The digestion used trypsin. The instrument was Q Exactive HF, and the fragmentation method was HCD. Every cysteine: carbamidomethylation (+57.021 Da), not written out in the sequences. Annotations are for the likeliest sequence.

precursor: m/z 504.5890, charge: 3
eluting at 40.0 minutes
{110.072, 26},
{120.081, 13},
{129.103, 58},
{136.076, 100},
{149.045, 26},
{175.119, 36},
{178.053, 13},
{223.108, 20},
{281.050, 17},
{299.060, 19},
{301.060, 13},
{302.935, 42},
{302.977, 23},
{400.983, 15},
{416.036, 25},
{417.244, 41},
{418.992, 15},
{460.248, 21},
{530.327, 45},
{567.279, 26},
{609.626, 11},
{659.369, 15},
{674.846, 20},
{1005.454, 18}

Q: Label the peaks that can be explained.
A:
136.076,Y immonium
530.327,y4
417.244,y3
175.119,y1
567.279,y9(2+)
674.846,y11(2+)
223.108,a2
1005.454,y8
659.369,y5

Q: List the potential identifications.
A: YSKKDACELIER
Estimated confidence: 99%
Other possibilities: none

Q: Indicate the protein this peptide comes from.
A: Translation machinery-associated protein 16 (TMA16, Q96EY4), residues 69 to 80.

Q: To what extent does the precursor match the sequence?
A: The error is +0.1 ppm, given a calculated m/z of 504.5889.

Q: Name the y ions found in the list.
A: y1, y3, y4, y5, y8, y9 and y11.